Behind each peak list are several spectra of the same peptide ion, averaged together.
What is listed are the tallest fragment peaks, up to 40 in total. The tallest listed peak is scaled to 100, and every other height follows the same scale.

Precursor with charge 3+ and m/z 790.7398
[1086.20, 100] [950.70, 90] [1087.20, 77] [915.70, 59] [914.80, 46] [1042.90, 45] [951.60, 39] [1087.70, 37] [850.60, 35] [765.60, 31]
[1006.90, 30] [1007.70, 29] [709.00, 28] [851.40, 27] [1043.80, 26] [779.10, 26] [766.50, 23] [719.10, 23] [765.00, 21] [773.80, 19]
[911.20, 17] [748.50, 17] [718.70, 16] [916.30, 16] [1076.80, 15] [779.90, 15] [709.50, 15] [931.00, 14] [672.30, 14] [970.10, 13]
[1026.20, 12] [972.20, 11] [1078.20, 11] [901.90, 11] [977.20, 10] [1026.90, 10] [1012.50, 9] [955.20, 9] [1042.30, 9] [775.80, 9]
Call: AQSALAELGIDFQSDAQHVTIR
Reliability: very likely
Modifications: none; Share of listed intensity explained: 40%; Backbone bonds with an ion: 9 of 21; Protein's organism: Escherichia coli; Order taken from the database: A1-Q2, L8-G9, D11-D15, A16-R22
Marked peaks: [(1086.20, "y20++"), (950.70, "y17++"), (914.80, "y16++"), (1042.90, "y19++"), (850.60, "y15++"), (765.60, "y13++"), (1006.90, "y18++"), (709.00, "y12++"), (773.80, "b15++")]

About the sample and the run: Sample species: Escherichia coli. Spectra were acquired by CID fragmentation. The fragment scans are low resolution (about ±0.5 m/z).